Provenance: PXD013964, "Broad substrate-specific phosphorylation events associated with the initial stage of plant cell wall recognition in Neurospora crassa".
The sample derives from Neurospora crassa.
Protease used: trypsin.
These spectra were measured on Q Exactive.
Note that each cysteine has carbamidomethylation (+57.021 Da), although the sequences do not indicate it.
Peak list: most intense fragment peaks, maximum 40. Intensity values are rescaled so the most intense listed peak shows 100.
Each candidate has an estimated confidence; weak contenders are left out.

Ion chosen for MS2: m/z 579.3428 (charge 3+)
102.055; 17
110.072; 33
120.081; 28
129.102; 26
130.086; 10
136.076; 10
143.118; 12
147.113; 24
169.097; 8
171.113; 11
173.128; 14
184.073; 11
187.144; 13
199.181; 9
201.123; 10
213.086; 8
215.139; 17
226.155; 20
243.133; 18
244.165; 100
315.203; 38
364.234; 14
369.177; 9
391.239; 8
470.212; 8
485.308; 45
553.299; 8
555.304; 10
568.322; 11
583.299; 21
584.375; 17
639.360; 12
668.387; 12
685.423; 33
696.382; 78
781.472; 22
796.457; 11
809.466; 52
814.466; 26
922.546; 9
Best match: ILHGFAGILETVGLAPK
Confidence: high
Explained intensity: 87% | Backbone bonds with an ion: 12 of 16 | From protein: Sterol 24-C-methyltransferase erg-4 (erg-4, Q9P3R1) | Species: Neurospora crassa | Order taken from the database: I1-H3, G4-F5, G13-L14
Peaks accounted for: 102.06: imm. E; 110.07: imm. H; 120.08: imm. F; 129.10: y1-H2O; 130.09: y1-NH3; 143.12: int. GI-CO; 147.11: y1; 169.10: int. AP; 171.11: int. GI; 173.13: int. TV-CO; 199.18: a2; 201.12: int. TV; 215.14: int. LE-CO; 226.16: y2-H2O; 243.13: int. LE; 244.17: y2; 315.20: y3; 364.23: b3; 485.31: y5; 568.32: b5; 584.38: y6; 639.36: b6; 668.39: a7; 685.42: y7; 696.38: b7; 781.47: a8; 796.46: y8-H2O; 809.47: b8; 814.47: y8; 922.55: b9